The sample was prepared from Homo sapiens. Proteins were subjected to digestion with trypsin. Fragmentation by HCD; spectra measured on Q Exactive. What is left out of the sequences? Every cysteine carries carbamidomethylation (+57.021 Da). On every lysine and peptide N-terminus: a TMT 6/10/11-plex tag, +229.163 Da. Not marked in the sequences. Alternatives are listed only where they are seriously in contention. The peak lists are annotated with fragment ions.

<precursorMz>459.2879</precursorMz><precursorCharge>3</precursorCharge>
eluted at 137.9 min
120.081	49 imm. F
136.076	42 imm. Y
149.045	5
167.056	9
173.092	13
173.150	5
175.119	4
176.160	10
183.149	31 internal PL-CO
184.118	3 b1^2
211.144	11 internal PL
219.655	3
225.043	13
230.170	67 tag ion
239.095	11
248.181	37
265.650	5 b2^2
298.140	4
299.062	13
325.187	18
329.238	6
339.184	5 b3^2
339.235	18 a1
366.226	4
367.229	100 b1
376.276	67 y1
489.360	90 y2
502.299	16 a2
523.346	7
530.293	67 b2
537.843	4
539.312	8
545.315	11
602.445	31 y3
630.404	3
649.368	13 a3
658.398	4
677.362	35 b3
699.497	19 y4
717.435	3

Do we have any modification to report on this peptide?
Nope.

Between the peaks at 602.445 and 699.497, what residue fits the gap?
The distance between the peaks is 97.052, which fits the residue mass of proline (P), 97.053.

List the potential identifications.
#1 HYFPLLK: 98%

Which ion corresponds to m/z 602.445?
m/z 602.445 = y3; the last 3 residues (LLK), charge 1+.

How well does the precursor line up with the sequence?
A theoretical m/z of 459.2883 puts the error at -0.8 ppm.